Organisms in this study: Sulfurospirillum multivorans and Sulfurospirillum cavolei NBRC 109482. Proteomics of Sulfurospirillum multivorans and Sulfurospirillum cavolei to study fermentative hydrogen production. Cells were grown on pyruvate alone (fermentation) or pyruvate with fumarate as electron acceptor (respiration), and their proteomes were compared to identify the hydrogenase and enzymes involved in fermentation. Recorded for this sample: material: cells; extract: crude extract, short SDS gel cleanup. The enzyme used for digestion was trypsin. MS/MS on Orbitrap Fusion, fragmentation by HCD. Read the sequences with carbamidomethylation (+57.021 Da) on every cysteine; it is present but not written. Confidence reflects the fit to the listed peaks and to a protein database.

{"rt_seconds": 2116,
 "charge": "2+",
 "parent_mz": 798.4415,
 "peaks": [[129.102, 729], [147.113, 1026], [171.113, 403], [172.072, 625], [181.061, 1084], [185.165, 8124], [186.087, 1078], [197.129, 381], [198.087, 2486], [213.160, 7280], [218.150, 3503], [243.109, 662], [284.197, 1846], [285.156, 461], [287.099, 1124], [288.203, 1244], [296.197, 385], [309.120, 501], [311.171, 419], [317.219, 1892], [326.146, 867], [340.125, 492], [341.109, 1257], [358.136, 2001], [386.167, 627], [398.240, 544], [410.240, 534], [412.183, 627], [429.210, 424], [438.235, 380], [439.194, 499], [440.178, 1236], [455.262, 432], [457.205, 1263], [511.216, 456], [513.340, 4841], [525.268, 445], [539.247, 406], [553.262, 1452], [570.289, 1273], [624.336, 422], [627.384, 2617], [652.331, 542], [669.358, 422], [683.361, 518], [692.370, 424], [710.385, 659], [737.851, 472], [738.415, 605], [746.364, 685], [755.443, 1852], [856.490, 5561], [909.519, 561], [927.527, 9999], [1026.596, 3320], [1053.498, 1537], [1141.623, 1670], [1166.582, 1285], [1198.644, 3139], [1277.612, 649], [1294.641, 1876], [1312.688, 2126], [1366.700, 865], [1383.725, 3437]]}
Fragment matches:
mz,ion
147.11,y1 +K
218.15,y2 +A
317.22,y3 +V
513.34,y5 +PV
627.38,y6 +N
755.44,y7 +Q
856.49,y8 +T
927.53,y9 +A
1026.60,y10 +V
1141.62,y11 +D
1198.64,y12 +G
1312.69,y13 +N
1383.73,y14 +A
692.37,y14(2+)
213.16,b2 +IV
284.20,b3 +A
398.24,b4 +N
455.26,b5 +G
570.29,b6 +D
669.36,b7 +V
129.10,y1-18
738.42,y7-17
909.52,y9-18
1366.70,y14-17
683.36,y14-18(2+)
438.24,b5-17
553.26,b6-17
652.33,b7-17
185.17,a2
171.11,int. VA
172.07,int. NG
186.09,int. AN
197.13,int. PV
243.11,int. QN
285.16,int. VAN
287.10,int. NGD
296.20,int. PVV
311.17,int. NPV
358.14,int. ANGD
386.17,int. NGDV
410.24,int. NPVV
Potential peptides:
  IVANGDVATQNPVVAK [99%]
Mods: none
Formula: C69H118N20O23
Precursor mass error: +0.4 ppm
Protein: L-proline glycine betaine binding ABC transporter protein ProX (proX, A0AA86AIF1)
Protein positions: 264-279
Taxon: Sulfurospirillum multivorans
Stretches of unproven order: I1-V2, P12-V13